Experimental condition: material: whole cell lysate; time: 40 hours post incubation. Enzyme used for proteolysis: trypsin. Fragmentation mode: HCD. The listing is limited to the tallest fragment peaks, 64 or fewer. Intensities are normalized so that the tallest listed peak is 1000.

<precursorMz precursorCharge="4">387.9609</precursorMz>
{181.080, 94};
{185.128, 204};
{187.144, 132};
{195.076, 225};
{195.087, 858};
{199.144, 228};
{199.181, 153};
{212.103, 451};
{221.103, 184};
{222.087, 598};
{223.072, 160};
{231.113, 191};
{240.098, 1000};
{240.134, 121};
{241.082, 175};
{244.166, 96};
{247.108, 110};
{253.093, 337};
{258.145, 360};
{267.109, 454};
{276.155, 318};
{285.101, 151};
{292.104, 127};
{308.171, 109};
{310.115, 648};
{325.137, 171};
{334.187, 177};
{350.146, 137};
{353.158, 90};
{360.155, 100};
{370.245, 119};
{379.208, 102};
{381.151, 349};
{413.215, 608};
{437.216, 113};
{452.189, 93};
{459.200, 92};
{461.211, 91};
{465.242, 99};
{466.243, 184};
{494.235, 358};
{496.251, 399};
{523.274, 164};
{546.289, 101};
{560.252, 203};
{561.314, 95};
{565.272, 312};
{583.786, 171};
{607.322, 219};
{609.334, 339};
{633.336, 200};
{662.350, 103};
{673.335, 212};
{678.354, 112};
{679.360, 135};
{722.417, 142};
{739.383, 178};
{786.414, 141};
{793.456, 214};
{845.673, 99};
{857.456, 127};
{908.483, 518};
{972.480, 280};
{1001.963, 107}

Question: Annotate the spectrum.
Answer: 199.144 b2, 258.145 y2-H2O, 276.155 y2, 413.215 y3, 496.251 y4-CH4SO, 560.252 y4, 583.786 y10++, 609.334 y5-CH4SO, 673.335 y5, 722.417 y6-CH4SO, 786.414 y6, 793.456 y7-CH4SO, 857.456 y7, 908.483 y8-CH4SO, 972.480 y8

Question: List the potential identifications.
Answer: VVAIGHDALLM[Oxidation]HEK
How sure: very high, 99%
Other candidates: none in contention

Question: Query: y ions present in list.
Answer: y2, y3, y4, y5, y6, y7, y8 and y10.

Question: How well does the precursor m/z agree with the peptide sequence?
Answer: theoretical_mz=387.9605; error=+1.0 ppm.

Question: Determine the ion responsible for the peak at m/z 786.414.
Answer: m/z 786.414 is labelled y6, which refers to the last 6 residues (LLMHEK), charge 1+.

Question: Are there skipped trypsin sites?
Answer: None were missed.